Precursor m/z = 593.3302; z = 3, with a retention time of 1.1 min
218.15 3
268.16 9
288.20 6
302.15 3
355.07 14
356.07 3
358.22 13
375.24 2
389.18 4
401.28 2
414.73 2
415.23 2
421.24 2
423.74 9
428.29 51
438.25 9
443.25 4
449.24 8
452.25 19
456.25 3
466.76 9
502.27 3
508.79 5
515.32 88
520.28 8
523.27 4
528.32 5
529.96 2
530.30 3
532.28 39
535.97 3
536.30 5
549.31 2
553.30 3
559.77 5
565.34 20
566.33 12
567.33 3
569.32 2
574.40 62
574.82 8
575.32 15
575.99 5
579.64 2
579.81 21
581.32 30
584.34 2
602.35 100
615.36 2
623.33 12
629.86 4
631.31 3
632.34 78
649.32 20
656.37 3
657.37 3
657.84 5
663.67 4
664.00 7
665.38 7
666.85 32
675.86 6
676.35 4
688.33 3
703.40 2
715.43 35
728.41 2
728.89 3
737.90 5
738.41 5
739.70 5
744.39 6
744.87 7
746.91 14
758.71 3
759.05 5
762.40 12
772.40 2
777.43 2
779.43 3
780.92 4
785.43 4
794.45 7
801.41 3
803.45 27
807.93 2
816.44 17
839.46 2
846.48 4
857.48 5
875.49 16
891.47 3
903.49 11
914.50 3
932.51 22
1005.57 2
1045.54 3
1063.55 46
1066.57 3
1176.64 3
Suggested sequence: ATLYAQ(+0.98)LLGMLSSPLAK 0.99
Molecular formula: C81H136N18O24S
Precursor error: -0.4 ppm
Share of listed intensity explained: 55%
Bonds covered: 13 of 16
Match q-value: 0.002
Neutral mass: 1776.969 Da
Residues the ladder does not order: A1-T2, P14-L15, A16-K17
Matched peaks:
218.15 y2
268.16 b3-H2O
302.15 internal-LGM
358.22 y7 2+
389.18 internal-GMLS
414.73 y8-H2O 2+
415.23 internal-LLGM
421.24 a4
423.74 y8 2+
428.29 y4
443.25 y9-H2O 2+
449.24 b4
452.25 y9 2+
502.27 b5-H2O
508.79 y10 2+
515.32 y5
520.28 b5
535.97 y15 3+
536.30 y15 3+ iso1
565.34 y11 2+
584.34 y6-H2O
602.35 y6
629.86 y12 2+
631.31 b6-H2O
649.32 b6
656.37 y13-H2O 2+
665.38 y13 2+
715.43 y7
737.90 y14-H2O 2+
738.41 y14-H2O 2+ iso1
744.39 b7-H2O
746.91 y14 2+
762.40 b7
794.45 y15-H2O 2+
803.45 y15 2+
846.48 y8
857.48 b8-H2O
875.49 b8
903.49 y9
914.50 b9-H2O
932.51 b9
1045.54 b10-H2O
1063.55 b10
1176.64 b11

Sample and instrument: Cleavage enzyme: trypsin. Measured on LTQ Orbitrap Velos (CID).